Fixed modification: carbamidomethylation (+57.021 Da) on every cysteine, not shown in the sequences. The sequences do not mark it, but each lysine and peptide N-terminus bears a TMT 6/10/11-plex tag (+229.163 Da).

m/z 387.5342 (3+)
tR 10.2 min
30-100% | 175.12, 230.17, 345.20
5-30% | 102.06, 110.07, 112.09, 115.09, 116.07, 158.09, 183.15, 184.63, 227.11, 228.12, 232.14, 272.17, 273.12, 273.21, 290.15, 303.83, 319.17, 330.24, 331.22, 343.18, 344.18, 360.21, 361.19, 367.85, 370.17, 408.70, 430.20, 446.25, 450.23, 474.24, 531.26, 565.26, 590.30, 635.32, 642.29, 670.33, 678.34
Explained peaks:
102.06  Imm-E
112.09  Imm-R-NH3
158.09  y1-NH3
175.12  y1
230.17  whole tag
273.12  y2-NH3
290.15  y2
344.18  y6^2
345.20  b1
370.17  y3-NH3
408.70  y7^2
430.20  int EGSR
446.25  a2
474.24  b2
531.26  b3
670.33  y6-NH3
Call: DEGSRPDR
Estimated confidence: 0.99
Other candidates: nothing close
PTMs: only the fixed ones
Molecular formula: C43[13C]4H78N15[15N]O18
Monoisotopic mass: 1159.5785 Da
Intensity explained: 56%
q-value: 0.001
Order taken from the database: S4-P6

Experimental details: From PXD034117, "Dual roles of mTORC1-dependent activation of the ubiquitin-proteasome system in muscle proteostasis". Organism(s): Mus musculus. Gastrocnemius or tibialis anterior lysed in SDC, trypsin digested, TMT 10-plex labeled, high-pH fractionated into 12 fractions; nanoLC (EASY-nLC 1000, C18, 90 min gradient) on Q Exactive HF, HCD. Recorded for this sample: material: skeletal muscle. Digest: trypsin. Run on Q Exactive HF.